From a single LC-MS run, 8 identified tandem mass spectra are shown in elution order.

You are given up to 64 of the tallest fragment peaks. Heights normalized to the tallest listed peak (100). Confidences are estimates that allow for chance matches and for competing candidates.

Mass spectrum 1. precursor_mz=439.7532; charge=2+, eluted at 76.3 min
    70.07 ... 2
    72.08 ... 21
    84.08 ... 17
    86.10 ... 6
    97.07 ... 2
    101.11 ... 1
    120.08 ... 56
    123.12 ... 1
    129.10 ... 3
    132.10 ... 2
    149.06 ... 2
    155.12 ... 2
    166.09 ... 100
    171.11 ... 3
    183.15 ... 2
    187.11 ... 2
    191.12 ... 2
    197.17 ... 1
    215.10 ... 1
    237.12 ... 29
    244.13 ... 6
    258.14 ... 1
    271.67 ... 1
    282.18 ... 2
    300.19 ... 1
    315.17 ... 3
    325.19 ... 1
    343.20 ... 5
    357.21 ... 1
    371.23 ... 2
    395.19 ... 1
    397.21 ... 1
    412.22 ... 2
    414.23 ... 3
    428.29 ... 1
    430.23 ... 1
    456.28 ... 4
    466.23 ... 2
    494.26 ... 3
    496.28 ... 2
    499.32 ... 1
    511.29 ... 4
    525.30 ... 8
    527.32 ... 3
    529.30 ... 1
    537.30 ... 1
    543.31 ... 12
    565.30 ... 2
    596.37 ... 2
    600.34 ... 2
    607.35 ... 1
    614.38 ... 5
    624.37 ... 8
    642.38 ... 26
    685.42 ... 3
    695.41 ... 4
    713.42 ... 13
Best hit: KDVLSVAF
Match probability: 0.99
Also possible: none close
Theoretical neutral mass: 877.4909 Da
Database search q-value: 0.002
Stretches of unproven order: K1-D2
Explained peaks: 166.09 -> y1 | 237.12 -> y2 | 244.13 -> b2 | 343.20 -> b3 | 456.28 -> b4 | 543.31 -> b5 | 642.38 -> b6 | 713.42 -> b7 | 357.21 -> b7(2+) | 325.19 -> b3-18 | 525.30 -> b5-18 | 624.37 -> b6-18 | 695.41 -> b7-18 | 101.11 -> a1 | 428.29 -> a4 | 614.38 -> a6 | 685.42 -> a7 | 171.11 -> int. VA | 187.11 -> int. SV | 215.10 -> int. DV | 258.14 -> int. SVA | 282.18 -> int. VLS-18 | 300.19 -> int. VLS | 371.23 -> int. LSVA | 72.08 -> imm V | 84.08 -> imm K-17 | 86.10 -> imm L/I | 120.08 -> imm F

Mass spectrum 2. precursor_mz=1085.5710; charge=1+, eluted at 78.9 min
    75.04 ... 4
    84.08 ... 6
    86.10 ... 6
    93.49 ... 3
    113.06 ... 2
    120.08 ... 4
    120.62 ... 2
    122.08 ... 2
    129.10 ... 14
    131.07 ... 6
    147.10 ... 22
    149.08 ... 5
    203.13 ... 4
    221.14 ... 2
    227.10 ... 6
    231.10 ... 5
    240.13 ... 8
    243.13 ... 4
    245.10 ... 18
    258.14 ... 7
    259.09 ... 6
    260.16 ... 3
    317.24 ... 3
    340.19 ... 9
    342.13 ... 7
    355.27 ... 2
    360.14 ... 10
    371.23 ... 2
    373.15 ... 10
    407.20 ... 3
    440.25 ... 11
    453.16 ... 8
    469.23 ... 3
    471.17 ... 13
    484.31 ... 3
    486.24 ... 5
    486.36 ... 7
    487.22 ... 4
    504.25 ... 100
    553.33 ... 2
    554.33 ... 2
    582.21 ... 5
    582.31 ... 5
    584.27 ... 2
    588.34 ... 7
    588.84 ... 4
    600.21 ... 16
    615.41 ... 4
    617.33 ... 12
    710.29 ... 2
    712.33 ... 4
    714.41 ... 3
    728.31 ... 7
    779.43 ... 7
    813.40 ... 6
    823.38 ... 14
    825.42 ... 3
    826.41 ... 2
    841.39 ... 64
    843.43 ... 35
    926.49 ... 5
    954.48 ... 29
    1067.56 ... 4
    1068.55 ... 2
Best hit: [-17.0265]-QETEEKILL
Match probability: 0.95
Also possible: none close
Theoretical neutral mass: 1084.5652 Da
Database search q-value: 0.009
Stretches of unproven order: Q1-T3
Explained peaks: 486.36 -> y4 | 615.41 -> y5 | 342.13 -> b3 | 471.17 -> b4 | 600.21 -> b5 | 728.31 -> b6 | 841.39 -> b7 | 954.48 -> b8 | 453.16 -> b4-18 | 582.21 -> b5-18 | 823.38 -> b7-18 | 813.40 -> a7 | 926.49 -> a8 | 1067.56 -> precursor-18 | 1068.55 -> precursor-17 | 355.27 -> int. KIL | 360.14 -> int. ETE | 371.23 -> int. EKI | 484.31 -> int. EKIL | 84.08 -> imm K-17 | 86.10 -> imm L/I

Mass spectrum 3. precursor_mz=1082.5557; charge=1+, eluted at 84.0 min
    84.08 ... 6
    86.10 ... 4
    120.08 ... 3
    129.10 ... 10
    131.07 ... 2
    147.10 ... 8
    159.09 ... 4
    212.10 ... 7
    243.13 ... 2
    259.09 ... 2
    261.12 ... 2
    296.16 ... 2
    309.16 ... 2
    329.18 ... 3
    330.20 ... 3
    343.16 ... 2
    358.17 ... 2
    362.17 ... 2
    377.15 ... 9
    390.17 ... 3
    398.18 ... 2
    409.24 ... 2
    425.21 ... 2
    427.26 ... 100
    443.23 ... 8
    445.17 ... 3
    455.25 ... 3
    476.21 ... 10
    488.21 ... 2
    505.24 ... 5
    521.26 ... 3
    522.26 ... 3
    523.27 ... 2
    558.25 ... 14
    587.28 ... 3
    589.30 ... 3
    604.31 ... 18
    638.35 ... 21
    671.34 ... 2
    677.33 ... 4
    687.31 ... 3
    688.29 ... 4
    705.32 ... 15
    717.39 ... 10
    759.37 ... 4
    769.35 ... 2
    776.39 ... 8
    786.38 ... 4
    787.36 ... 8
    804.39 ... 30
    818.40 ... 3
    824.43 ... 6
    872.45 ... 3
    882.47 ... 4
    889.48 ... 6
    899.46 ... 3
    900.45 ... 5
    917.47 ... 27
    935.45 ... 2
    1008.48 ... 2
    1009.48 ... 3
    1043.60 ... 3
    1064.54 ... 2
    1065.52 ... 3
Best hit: AEKNDFVIF
Match probability: 0.99
Also possible: none close
Theoretical neutral mass: 1081.5444 Da
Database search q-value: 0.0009
Stretches of unproven order: A1-E2
Explained peaks: 882.47 -> y7 | 329.18 -> b3 | 443.23 -> b4 | 558.25 -> b5 | 705.32 -> b6 | 804.39 -> b7 | 917.47 -> b8 | 425.21 -> b4-18 | 687.31 -> b6-18 | 688.29 -> b6-17 | 786.38 -> b7-18 | 787.36 -> b7-17 | 899.46 -> b8-18 | 900.45 -> b8-17 | 677.33 -> a6 | 776.39 -> a7 | 889.48 -> a8 | 1064.54 -> precursor-18 | 1065.52 -> precursor-17 | 358.17 -> int. KND | 362.17 -> int. DFV | 377.15 -> int. NDF | 476.21 -> int. NDFV | 505.24 -> int. KNDF | 84.08 -> imm K-17 | 86.10 -> imm L/I | 120.08 -> imm F
Probably co-isolated: EEWPNPPTL, charge 1, m/z 1082.51; its peaks: 259.09 -> b2 | 330.20 -> y3 | 427.26 -> y4 | 445.17 -> b3 | 638.35 -> y6 | 824.43 -> y7

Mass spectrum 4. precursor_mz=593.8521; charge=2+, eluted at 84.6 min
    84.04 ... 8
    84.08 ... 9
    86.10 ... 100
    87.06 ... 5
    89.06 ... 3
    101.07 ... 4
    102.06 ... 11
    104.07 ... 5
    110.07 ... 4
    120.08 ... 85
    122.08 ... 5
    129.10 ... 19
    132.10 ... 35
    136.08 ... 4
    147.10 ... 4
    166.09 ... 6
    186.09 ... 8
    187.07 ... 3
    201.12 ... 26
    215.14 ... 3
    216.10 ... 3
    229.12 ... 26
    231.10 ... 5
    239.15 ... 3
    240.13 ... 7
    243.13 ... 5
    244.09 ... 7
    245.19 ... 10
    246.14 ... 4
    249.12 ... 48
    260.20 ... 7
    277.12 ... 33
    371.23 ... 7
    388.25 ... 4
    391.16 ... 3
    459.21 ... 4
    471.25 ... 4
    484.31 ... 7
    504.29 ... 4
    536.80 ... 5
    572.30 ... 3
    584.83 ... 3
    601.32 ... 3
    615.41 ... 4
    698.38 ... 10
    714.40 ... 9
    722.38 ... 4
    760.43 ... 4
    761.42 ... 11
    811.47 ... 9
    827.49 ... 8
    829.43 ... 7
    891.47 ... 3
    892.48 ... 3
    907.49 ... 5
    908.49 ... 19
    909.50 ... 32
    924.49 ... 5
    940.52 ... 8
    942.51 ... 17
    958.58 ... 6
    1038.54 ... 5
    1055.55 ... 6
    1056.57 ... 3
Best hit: VETEIKELIL
Match probability: 0.90
Also possible: none close
Theoretical neutral mass: 1185.6857 Da
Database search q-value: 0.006
Stretches of unproven order: V1-E2, T3-E4, K6-E7
Explained peaks: 132.10 -> y1 | 245.19 -> y2 | 615.41 -> y5 | 958.58 -> y8 | 229.12 -> b2 | 459.21 -> b4 | 829.43 -> b7 | 942.51 -> b8 | 201.12 -> a2 | 371.23 -> int. EIK | 484.31 -> int. IKEL | 84.04 -> imm E-18 | 84.08 -> imm K-17 | 86.10 -> imm L/I | 102.06 -> imm E

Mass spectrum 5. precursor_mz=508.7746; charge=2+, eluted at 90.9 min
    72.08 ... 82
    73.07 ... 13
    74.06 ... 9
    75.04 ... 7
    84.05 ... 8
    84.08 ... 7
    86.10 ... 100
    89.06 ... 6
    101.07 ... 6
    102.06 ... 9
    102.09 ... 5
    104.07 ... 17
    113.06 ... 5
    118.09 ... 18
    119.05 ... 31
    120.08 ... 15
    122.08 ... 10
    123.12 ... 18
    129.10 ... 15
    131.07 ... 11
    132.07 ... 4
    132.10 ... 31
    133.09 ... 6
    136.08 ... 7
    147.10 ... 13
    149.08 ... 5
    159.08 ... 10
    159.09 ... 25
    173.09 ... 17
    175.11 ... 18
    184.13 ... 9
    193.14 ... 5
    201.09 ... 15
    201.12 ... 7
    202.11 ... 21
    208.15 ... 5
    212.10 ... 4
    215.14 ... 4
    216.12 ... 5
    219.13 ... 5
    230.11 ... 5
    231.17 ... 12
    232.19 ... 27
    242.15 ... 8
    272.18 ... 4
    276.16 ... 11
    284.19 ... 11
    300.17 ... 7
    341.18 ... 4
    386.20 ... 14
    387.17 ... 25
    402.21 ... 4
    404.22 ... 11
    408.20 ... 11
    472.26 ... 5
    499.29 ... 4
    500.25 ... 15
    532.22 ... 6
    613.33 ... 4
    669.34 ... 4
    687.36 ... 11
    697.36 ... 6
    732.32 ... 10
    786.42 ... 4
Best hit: AEWLIQTGV
Match probability: 0.98
Also possible: none close
Theoretical neutral mass: 1015.5338 Da
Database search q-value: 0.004
Stretches of unproven order: A1-E2
Explained peaks: 118.09 -> y1 | 175.11 -> y2 | 276.16 -> y3 | 404.22 -> y4 | 201.09 -> b2 | 387.17 -> b3 | 500.25 -> b4 | 613.33 -> b5 | 386.20 -> y4-18 | 499.29 -> y5-18 | 173.09 -> a2 | 472.26 -> a4 | 159.08 -> int. TG | 212.10 -> int. QT-18 | 230.11 -> int. QT | 242.15 -> int. IQ | 272.18 -> int. WL-28 | 300.17 -> int. WL | 72.08 -> imm V | 74.06 -> imm T | 84.05 -> imm E-18 | 86.10 -> imm L/I | 101.07 -> imm Q | 102.06 -> imm E | 159.09 -> imm W

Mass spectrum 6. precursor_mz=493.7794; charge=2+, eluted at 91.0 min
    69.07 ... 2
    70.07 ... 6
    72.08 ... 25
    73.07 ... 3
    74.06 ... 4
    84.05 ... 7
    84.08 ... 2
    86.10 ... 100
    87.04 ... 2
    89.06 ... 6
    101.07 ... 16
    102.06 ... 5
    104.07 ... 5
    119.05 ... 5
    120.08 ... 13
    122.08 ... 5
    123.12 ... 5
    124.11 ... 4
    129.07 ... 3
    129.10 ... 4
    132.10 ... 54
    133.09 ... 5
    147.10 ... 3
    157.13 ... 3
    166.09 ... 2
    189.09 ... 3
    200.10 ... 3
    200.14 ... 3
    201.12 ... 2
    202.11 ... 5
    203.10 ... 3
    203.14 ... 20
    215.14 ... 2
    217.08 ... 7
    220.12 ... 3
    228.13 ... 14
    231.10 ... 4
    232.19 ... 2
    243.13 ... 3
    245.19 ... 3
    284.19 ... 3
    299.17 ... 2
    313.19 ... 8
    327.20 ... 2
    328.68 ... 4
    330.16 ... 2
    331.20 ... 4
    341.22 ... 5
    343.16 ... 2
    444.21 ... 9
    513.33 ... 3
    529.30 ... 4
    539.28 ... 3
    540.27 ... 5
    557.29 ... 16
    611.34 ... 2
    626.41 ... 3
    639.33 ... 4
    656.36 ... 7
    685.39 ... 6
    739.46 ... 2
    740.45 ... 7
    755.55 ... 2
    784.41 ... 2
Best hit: TDLNLVQAL
Match probability: 0.95
Also possible: none close
Theoretical neutral mass: 985.5444 Da
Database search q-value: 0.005
Stretches of unproven order: T1-D2
Explained peaks: 132.10 -> y1 | 203.14 -> y2 | 331.20 -> y3 | 217.08 -> b2 | 330.16 -> b3 | 444.21 -> b4 | 557.29 -> b5 | 656.36 -> b6 | 784.41 -> b7 | 313.19 -> y3-18 | 539.28 -> b5-18 | 540.27 -> b5-17 | 639.33 -> b6-17 | 74.06 -> a1 | 189.09 -> a2 | 529.30 -> a5 | 200.10 -> int. QA | 200.14 -> int. LN-28 | 228.13 -> int. LN | 299.17 -> int. VQA | 327.20 -> int. NLV | 341.22 -> int. LNL | 343.16 -> int. DLN | 72.08 -> imm V | 84.05 -> imm Q-17 | 86.10 -> imm L/I | 101.07 -> imm Q

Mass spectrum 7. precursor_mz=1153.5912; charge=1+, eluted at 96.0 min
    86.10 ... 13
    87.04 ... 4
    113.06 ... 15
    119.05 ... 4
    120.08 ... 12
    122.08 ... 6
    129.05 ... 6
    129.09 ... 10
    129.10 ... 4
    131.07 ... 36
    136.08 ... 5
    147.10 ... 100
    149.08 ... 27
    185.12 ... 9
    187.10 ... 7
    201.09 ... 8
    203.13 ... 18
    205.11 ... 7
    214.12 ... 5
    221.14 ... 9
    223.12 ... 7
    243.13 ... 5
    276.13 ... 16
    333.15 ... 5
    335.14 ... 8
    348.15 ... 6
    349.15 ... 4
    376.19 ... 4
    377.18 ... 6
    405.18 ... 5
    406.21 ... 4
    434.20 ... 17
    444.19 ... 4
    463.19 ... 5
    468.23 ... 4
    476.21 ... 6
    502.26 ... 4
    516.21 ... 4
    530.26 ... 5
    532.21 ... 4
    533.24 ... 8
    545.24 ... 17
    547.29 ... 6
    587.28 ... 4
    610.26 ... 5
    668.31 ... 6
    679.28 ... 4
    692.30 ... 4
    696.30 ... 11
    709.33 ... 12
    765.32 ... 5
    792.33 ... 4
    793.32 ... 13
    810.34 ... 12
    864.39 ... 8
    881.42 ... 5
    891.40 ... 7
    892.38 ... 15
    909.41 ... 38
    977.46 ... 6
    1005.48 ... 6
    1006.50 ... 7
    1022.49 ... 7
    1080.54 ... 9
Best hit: AEFQGYNVLL
Match probability: 0.99
Also possible: none close
Theoretical neutral mass: 1152.5815 Da
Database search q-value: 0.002
Stretches of unproven order: A1-E2
Explained peaks: 201.09 -> b2 | 348.15 -> b3 | 476.21 -> b4 | 533.24 -> b5 | 696.30 -> b6 | 810.34 -> b7 | 909.41 -> b8 | 1022.49 -> b9 | 516.21 -> b5-17 | 679.28 -> b6-17 | 792.33 -> b7-18 | 793.32 -> b7-17 | 891.40 -> b8-18 | 892.38 -> b8-17 | 1005.48 -> b9-17 | 668.31 -> a6 | 333.15 -> int. FQG | 335.14 -> int. GYN | 349.15 -> int. QGY | 377.18 -> int. YNV | 405.18 -> int. EFQ | 434.20 -> int. GYNV | 463.19 -> int. QGYN | 86.10 -> imm L/I | 120.08 -> imm F | 136.08 -> imm Y

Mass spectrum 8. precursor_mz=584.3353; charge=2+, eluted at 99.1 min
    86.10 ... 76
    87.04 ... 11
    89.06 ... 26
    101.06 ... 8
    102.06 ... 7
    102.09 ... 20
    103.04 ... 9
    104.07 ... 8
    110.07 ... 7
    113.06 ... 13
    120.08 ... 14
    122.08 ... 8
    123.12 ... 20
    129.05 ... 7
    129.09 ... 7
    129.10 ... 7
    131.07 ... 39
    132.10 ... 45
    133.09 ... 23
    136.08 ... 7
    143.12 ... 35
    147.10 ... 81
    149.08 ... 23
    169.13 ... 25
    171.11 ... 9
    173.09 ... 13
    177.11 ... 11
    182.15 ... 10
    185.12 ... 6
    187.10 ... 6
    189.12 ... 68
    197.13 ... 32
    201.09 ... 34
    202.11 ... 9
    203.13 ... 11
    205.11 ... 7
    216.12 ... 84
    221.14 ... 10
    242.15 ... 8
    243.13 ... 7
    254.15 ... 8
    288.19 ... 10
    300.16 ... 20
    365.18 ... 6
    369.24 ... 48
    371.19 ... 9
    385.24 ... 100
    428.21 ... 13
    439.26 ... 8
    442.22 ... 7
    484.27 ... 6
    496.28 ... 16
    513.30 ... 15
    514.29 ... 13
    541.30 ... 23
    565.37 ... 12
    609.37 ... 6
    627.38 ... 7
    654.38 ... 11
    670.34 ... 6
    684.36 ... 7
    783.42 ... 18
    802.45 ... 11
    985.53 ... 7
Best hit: AEVAGILEPVGL
Match probability: 0.99
Also possible: none close
Theoretical neutral mass: 1166.6547 Da
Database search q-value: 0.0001
Stretches of unproven order: A1-E2
Explained peaks: 132.10 -> y1 | 189.12 -> y2 | 288.19 -> y3 | 385.24 -> y4 | 514.29 -> y5 | 627.38 -> y6 | 201.09 -> b2 | 300.16 -> b3 | 371.19 -> b4 | 428.21 -> b5 | 541.30 -> b6 | 654.38 -> b7 | 783.42 -> b8 | 171.11 -> y2-18 | 496.28 -> y5-18 | 609.37 -> y6-18 | 173.09 -> a2 | 513.30 -> a6 | 242.15 -> int. AGI | 254.15 -> int. PVG | 439.26 -> int. LEPV | 86.10 -> imm L/I | 102.06 -> imm E

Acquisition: The specimen is from Homo sapiens. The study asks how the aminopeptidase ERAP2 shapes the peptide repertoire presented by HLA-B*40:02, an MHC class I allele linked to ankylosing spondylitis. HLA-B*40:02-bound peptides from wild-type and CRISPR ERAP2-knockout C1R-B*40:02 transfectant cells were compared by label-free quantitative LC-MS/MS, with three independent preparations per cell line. Sample conditions: strain: HMy2.C1R transfected with HLA-B*40:02; material: B lymphoblastoid cells; extract: HLA class I-bound peptides (W6/32 immunoaffinity, acid elution). Note that the peptides were measured with no protease digestion. Instrument = Q Exactive; fragmentation = HCD.